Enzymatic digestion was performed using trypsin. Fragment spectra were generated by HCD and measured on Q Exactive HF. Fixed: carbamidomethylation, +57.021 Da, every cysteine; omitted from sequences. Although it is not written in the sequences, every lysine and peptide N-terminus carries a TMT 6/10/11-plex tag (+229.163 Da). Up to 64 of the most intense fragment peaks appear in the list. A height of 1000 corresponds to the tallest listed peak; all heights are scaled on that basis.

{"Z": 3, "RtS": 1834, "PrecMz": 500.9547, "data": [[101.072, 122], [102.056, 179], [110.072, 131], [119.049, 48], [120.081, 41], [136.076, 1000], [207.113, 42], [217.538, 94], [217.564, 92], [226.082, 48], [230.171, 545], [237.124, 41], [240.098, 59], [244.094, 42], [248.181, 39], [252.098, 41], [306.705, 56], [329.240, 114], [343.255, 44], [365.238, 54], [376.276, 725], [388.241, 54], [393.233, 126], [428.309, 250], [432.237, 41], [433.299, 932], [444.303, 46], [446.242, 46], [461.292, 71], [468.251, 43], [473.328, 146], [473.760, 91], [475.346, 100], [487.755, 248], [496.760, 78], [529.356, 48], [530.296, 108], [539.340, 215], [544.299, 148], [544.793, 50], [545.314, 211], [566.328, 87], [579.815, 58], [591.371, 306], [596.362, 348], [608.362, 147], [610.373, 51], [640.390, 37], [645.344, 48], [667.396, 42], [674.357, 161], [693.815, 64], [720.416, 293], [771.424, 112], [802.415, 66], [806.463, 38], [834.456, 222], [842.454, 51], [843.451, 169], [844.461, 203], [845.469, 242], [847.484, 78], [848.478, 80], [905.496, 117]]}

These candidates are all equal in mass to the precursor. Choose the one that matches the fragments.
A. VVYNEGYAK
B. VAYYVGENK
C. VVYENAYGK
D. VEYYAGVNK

VVYENAYGK, listed as C. Looking at matched b and y ions, we get 7 for A, 2 for B, 10 for C and 2 for D.

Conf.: 99%
Peaks accounted for: imm(E) (102.06), imm(Y) (136.08), int(EN-H2O) (226.08), whole tag (230.17), int(EN) (244.09), b1 (329.24), y1 (376.28), b2 (428.31), y2 (433.30), b3 (591.37), y3 (596.36), y4 (667.40), b4 (720.42), a5 (806.46), b5 (834.46), b6 (905.50)